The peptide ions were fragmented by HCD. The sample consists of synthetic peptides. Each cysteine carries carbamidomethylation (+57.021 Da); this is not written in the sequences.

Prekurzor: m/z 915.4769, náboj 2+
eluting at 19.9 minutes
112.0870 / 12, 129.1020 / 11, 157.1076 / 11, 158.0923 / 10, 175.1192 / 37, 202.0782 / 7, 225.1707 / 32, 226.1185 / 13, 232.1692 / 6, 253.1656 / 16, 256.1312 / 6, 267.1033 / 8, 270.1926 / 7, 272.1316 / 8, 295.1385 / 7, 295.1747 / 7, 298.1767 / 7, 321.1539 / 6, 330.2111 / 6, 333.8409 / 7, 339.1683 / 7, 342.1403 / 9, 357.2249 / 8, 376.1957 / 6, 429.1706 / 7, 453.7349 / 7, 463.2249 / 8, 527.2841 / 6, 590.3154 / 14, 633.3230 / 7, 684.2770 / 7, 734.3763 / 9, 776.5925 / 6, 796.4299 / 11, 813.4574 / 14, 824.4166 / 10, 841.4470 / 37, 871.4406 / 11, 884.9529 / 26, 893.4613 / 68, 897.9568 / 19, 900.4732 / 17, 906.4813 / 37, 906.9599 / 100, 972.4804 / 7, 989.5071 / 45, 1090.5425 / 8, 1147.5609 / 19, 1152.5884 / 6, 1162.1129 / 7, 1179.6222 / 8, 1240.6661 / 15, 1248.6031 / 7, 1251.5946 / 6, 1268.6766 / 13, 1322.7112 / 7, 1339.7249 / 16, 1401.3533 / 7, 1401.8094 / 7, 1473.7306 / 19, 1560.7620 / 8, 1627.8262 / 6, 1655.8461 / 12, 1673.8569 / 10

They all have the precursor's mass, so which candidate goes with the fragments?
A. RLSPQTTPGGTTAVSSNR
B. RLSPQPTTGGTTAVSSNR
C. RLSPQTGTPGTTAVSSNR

Option C.

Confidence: 0.99
Labelled peaks:
precursor-NH3 2+ 906.9599
y10 989.5071
precursor-H2O 2+ 906.4813
b8 841.4470
y1 175.1192
y12 1147.5609
y15 1473.7306
b2-NH3 253.1656
a13 1240.6661
a8 813.4574
b12-H2O 2+ 590.3154
b13 1268.6766
internal PQ 226.1185
Imm-R-NH3 112.0870
b17 1655.8461
y1-H2O 157.1076
y1-NH3 158.0923
y17 1673.8569
b8-NH3 824.4166
y7 734.3763
y2-NH3 272.1316
y16 1560.7620
b3 357.2249
y11 1090.5425
y4 463.2249
b12-H2O 1179.6222
y6 633.3230
y10-NH3 972.4804
b2 270.1926
y13 1248.6031
internal LSP 298.1767
internal GTP 256.1312
y3 376.1957
internal PGTTAV 527.2841